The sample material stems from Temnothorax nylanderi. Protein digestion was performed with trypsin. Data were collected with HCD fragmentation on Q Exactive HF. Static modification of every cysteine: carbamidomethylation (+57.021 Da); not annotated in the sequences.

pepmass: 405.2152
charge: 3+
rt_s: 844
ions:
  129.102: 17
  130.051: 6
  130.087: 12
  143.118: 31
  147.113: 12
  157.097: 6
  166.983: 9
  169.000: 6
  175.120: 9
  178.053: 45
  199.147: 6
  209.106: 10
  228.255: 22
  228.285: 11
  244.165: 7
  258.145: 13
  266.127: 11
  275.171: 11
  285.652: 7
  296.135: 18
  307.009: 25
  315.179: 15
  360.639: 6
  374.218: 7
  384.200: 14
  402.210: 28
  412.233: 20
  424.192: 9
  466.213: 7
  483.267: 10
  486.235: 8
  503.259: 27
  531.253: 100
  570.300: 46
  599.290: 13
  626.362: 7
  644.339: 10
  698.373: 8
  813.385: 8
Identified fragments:
mz,ion
147.11,y1
275.17,y2
412.23,y3
483.27,y4
570.30,y5
285.65,y5^2+
315.18,b3
402.21,b4
531.25,b5
266.13,b5^2+
644.34,b6
129.10,y1-H2O
130.09,y1-NH3
258.15,y2-NH3
384.20,b4-H2O
374.22,a4
503.26,a5
209.11,int. AH
296.14,int. SAH
424.19,int. SAHQ
Best match: RASSELSAHQK, 0.99
Mods: none
Formula: C49H84N18O18
Calculated mass: 1212.6211 Da
Precursor error: +2.2 ppm
Matched intensity: 62%
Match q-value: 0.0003
Source protein: Proteasome subunit alpha type-1 (LOC112456790, A0A6J1PZI3)
Neutral mass: 1212.624 Da
Order not shown by the fragments: R1-S3